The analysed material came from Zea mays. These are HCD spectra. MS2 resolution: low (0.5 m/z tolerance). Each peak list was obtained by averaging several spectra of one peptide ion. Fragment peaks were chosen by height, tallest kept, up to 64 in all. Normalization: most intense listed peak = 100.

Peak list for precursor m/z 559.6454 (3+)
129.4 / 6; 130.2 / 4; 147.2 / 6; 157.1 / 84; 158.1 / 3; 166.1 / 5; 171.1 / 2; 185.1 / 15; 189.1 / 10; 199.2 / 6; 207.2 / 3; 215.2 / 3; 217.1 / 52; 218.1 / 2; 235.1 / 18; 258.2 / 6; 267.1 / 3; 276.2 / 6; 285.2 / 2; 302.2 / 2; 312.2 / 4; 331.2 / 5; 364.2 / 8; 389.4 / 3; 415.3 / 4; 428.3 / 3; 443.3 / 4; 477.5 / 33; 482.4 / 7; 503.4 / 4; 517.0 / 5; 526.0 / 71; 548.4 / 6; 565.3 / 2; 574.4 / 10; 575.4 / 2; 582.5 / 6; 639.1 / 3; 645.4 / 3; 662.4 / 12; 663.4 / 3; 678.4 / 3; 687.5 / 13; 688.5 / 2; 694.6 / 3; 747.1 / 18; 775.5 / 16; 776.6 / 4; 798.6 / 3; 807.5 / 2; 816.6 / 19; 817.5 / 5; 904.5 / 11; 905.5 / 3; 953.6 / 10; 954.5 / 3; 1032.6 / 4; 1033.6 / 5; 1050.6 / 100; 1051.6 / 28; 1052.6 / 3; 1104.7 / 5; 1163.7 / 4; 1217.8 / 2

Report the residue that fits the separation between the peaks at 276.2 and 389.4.
The spacing comes out at 113.2. That corresponds to leucine or isoleucine (L/I), residue mass 113.1.

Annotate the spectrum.
147.2 -> y1, 157.1 -> a2, 185.1 -> b2, 258.2 -> y2-H2O, 276.2 -> y2, 389.4 -> y3, 477.5 -> y8²⁺, 503.4 -> y4, 526.0 -> y9²⁺, 574.4 -> y5, 575.4 -> y5+i, 582.5 -> y10²⁺, 639.1 -> y11²⁺, 687.5 -> y6, 688.5 -> y6+i, 747.1 -> y13²⁺, 816.6 -> y7, 817.5 -> y7+i, 953.6 -> y8, 954.5 -> y8+i, 1033.6 -> y9-NH3, 1050.6 -> y9, 1051.6 -> y9+i, 1163.7 -> y10

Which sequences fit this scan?
  AISELIPHEIANIEK 0.99

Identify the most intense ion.
It is y9 at m/z 1050.6: the last 9 residues (PHEIANIEK), charge 1+.